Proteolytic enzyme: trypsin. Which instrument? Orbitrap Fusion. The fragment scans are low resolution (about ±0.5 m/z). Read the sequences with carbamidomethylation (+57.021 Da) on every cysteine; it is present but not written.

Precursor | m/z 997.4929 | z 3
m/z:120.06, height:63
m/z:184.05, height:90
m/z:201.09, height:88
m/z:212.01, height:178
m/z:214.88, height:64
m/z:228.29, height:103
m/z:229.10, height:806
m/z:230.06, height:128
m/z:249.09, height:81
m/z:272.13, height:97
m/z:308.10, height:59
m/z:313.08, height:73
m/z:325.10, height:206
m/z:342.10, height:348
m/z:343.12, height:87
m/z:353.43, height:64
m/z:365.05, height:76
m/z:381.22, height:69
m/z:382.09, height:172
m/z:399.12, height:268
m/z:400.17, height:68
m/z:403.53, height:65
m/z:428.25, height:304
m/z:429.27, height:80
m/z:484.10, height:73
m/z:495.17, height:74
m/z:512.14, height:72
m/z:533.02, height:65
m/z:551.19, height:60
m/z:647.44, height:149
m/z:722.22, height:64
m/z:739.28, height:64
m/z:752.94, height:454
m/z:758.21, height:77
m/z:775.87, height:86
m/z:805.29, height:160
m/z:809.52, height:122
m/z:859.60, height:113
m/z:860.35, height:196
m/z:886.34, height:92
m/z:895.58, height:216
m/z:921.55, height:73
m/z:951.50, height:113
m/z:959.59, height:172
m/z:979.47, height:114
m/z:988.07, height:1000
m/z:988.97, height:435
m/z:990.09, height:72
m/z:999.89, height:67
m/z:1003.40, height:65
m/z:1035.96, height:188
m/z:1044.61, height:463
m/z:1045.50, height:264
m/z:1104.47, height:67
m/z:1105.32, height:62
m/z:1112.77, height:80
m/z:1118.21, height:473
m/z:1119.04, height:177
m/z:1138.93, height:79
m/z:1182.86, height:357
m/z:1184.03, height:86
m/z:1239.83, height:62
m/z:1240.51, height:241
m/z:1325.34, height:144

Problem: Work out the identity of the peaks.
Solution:
272.13 y(2)
428.25 y(3)
805.29 y(6)
752.94 y(12) 2+
809.52 y(13) 2+
860.35 y(14) 2+
895.58 y(15) 2+
959.59 y(16) 2+
988.07 y(17) 2+
1044.61 y(18) 2+
1118.21 y(19) 2+
1182.86 y(20) 2+
1240.51 y(21) 2+
1325.34 y(23) 2+
921.55 y(24) 3+
229.10 b(2)
342.10 b(3)
399.12 b(4)
512.14 b(5)
212.01 b(2)-NH3
325.10 b(3)-NH3
381.22 b(4)-H2O
382.09 b(4)-NH3
495.17 b(5)-NH3
739.28 b(7)-NH3
201.09 a(2)
886.34 b(8)-NH3 or y(15)-H2O 2+
979.47 y(17)-NH3 2+ or y(17)-H2O 2+
120.06 immonium F
400.17 b(4) M+1
429.27 y(3) M+1

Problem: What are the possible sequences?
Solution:
#1 NNLGIDEFLGQATLPLNEMDVYDRPR [confident, 99%]

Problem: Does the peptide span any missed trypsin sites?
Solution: None were missed.

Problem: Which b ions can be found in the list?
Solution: b2, b3, b4 and b5.